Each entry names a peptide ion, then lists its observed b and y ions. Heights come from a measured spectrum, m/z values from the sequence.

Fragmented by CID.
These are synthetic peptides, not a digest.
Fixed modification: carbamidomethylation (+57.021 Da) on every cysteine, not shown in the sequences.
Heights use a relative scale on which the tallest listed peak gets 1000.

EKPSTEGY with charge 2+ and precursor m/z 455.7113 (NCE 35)
182.081/80 y1
239.103/90 y2
258.145/10 b2
368.145/20 y3
469.193/10 y4
556.225/10 y5
653.278/1000 y6
729.341/20 b7

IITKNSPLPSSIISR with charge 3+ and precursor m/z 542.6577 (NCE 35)
175.119/20 y1
227.175/140 b2
244.663/20 y4^2+
262.151/30 y2
328.223/20 b3
375.235/150 y3
377.727/140 b7^2+
380.222/1000 y7^2+
434.269/250 b8^2+
436.764/20 y8^2+
482.795/40 b9^2+
485.290/60 y9^2+
488.319/60 y4
526.311/90 b10^2+
528.806/20 y10^2+
569.827/30 b11^2+
575.351/90 y5
626.369/80 b12^2+
649.875/20 y12^2+
657.393/30 b6
662.383/90 y6
682.911/40 b13^2+
700.399/770 y13^2+
726.427/30 b14^2+
754.446/20 b7
756.941/30 y14^2+
759.436/570 y7
867.530/570 b8
872.520/30 y8

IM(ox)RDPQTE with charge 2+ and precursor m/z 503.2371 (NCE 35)
148.060/50 y1
249.108/460 y2
261.127/40 b2
373.177/50 y6^2+
379.187/210 b6^2+
417.228/90 b3
429.711/1000 b7^2+
446.695/20 y7^2+
474.219/370 y4
532.255/540 b4
589.246/70 y5
629.308/30 b5
745.348/210 y6
757.366/800 b6
858.414/80 b7
892.383/20 y7

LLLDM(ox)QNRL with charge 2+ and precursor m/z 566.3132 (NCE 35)
227.175/350 b2
288.203/80 y2
339.174/40 y5^2+
340.259/90 b3
396.687/10 y6^2+
402.246/130 y3
453.229/1000 y7^2+
455.286/120 b4
500.766/870 b8^2+
509.771/660 y8^2+
530.305/130 y4
602.322/40 b5
677.340/230 y5
730.380/50 b6
792.367/610 y6
844.423/40 b7
905.451/770 y7
1000.524/20 b8
1018.535/20 y8

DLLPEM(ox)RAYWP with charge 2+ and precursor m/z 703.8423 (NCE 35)
229.118/10 b2
302.150/60 y2
342.202/20 b3
533.245/200 y8^2+
553.271/20 b9^2+
589.787/100 y9^2+
646.311/1000 b10^2+
942.471/20 b8
1065.482/90 y8
1105.535/200 b9
1291.614/160 b10

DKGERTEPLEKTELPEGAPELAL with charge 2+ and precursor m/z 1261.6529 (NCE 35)
542.318/280 y5
586.294/20 b5
613.356/20 y6
670.377/40 y7
687.342/20 b6
748.896/10 y14^2+
799.420/40 y8
813.920/20 b14^2+
816.385/240 b7
896.472/730 y9
913.437/20 b8
918.485/20 y17^2+
926.968/20 b16^2+
955.479/30 b17^2+
969.009/10 y18^2+
990.997/250 b18^2+
1009.556/230 y10
1026.521/110 b9
1039.524/40 b19^2+
1047.060/130 y19^2+
1104.045/260 b20^2+
1111.581/30 y20^2+
1138.599/220 y11
1140.092/210 y21^2+
1155.564/310 b10
1160.587/480 b21^2+
1196.106/790 b22^2+
1204.139/950 y22^2+
1239.647/70 y12
1283.659/230 b11
1367.742/200 y13
1384.707/60 b12
1496.784/90 y14
1513.749/340 b13
1609.868/140 y15
1626.833/1000 b14
1706.921/200 y16
1723.886/20 b15
1835.964/40 y17
1852.929/180 b16
1909.950/40 b17
1937.011/20 y18
1980.987/310 b18